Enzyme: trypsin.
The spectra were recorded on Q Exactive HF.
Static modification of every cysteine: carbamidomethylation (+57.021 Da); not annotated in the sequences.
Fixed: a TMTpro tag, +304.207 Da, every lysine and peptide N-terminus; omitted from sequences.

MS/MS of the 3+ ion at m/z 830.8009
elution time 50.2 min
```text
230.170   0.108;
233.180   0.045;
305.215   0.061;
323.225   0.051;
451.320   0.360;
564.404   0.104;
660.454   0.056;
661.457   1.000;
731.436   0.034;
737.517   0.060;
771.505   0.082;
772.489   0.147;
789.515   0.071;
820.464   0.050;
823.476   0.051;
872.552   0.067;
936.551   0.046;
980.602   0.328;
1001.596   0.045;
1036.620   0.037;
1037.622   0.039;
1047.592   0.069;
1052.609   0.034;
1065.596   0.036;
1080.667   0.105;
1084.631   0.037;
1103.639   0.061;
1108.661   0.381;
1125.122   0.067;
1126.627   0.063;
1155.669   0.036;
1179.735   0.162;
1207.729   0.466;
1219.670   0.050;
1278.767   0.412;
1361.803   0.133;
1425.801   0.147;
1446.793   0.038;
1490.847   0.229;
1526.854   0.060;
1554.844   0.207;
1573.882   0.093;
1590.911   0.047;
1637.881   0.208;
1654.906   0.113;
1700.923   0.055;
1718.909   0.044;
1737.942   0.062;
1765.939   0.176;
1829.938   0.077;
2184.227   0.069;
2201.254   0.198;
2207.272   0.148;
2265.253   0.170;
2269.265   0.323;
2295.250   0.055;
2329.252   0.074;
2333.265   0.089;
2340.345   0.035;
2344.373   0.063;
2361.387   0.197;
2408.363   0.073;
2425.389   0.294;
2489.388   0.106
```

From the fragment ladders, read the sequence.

Precursor m/z 830.8009, charge 3+, neutral mass 2489.381 Da.

y ions, from the C-terminus, starting at water plus a proton (19.018):
y1 451.320: +432.302 = K(+304.21)
y2 564.404: +113.084 = L/I
y3 661.457: +97.053 = P
y4 789.515: +128.058 = Q
y5 936.551: +147.036 = M(+15.99)
y6 1065.596: +129.045 = E
Gap from the last y ion to MH+: 1424.79 = a gap that this step does not resolve

Starting from a proton (1.007), the b series reads from the N-terminus:
b1 737.517: +736.510 = K(+304.21) with the terminal +304.21
b3 980.602: +243.085 = tentatively D + Q, or E + N, or G + W, order unknown
b4 1037.622: +57.020 = G
b5 1108.661: +71.039 = A
b6 1207.729: +99.068 = V
b7 1278.767: +71.038 = A
b8 1425.801: +147.034 = M(+15.99)
b9 1554.844: +129.043 = E
b11 1829.938: +275.094 = tentatively M(+15.99) + Q, order unknown
From the final b ion to the full peptide (MH+, water subtracted): 642.44 = a gap that this step does not resolve

Combined: K<gap 243.085>GAVAM[Oxidation]EM[Oxidation]QPLK. These steps give only the mass of each gap. Each L may be isoleucine.

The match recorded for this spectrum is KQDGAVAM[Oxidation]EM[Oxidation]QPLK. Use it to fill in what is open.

- QD: calculated 243.086, observed 243.085
Its calculated mass is 2489.380 Da, and the precursor gives 2489.381.

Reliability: 0.99
Assigned peaks: intact tag (305.215); y1+ (451.320); y2+ (564.404); y3+ (661.457); b1+ (737.517); y4-H2O+ (771.505); y4-NH3+ (772.489); y4+ (789.515); y5-CH4SO+ (872.552); y5+ (936.551); b3+ (980.602); y6-CH4SO+ (1001.596); b4+ (1037.622); y6-H2O+ (1047.592); y6+ (1065.596); a5+ (1080.667); b5+ (1108.661); a6+ (1179.735); b6+ (1207.729); y8-CH4SO+ (1219.670); b7+ (1278.767); b8-CH4SO+ (1361.803); b8+ (1425.801); y11-CH4SO+ (1446.793); b9-CH4SO+ (1490.847); a9+ (1526.854); b9+ (1554.844); b10-CH4SO+ (1637.881); b11-CH4SO+ (1765.939); b11+ (1829.938)